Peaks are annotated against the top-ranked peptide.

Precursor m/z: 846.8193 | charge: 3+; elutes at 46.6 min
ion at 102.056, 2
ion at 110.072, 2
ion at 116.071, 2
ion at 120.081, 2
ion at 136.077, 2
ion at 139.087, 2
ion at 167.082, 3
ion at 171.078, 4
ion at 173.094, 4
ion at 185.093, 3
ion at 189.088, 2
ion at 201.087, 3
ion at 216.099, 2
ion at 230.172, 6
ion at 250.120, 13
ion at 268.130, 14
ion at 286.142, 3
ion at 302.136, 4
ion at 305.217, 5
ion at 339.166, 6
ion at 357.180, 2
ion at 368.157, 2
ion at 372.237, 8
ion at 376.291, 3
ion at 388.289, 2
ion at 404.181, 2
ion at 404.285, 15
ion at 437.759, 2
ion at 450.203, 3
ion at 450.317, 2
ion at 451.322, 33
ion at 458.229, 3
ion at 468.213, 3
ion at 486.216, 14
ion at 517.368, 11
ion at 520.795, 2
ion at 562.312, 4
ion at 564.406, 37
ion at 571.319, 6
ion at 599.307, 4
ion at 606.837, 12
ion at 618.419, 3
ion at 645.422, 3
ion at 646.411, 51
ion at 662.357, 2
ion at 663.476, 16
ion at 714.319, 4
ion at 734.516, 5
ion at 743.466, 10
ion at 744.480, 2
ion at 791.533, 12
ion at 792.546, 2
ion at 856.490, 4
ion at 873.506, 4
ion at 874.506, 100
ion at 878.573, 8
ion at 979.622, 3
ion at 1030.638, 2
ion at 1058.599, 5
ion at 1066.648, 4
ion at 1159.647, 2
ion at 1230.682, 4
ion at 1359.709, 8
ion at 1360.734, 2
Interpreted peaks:
ion	m/z
y1 +K(tmtpro)	451.322
y2 +L	564.406
y3 +V	663.476
y4 +A	734.516
y5 +G	791.533
y6 +S	878.573
y7 +T	979.622
y8 +S	1066.648
b1 +(tmtpro)-V	404.285
b2 +L	517.368
b3 +E	646.411
b4 +P	743.466
b5 +M	874.506
b7 +PS	1058.599
b8 +T	1159.647
b9 +A	1230.682
b10 +E	1359.709
b5-H2O	856.490
a1	376.291
a3	618.419
internal PS-H2O	167.082
internal ST-H2O	171.078
internal TA	173.094
internal PS	185.093
internal ST	189.088
internal AE	201.087
internal SGA	216.099
internal PST-H2O	268.130
internal PST	286.142
internal TAE	302.136
internal PSTA	357.180
internal PSTAEI	599.307
immonium E	102.056
whole tag	305.217
Putative peptide: (tmtpro)-VLEPMPSTAEISTSGAVLK(tmtpro) (99%)
Modifications: a TMTpro tag on the N-terminus and a TMTpro tag on K19
Calculated monoisotopic mass: 2537.4272 Da
Matched intensity: 77%
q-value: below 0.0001
Source protein: Contactin-1 (Cntn1, P12960)
Protein positions: 278-296
Protein's organism: Mus musculus
Neutral mass: 2537.436 Da

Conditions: The material is from Mus musculus. Conditions of this sample: material: medial prefrontal cortex. The digest was prepared with trypsin. The experiment used Orbitrap Fusion Lumos as its mass spectrometer.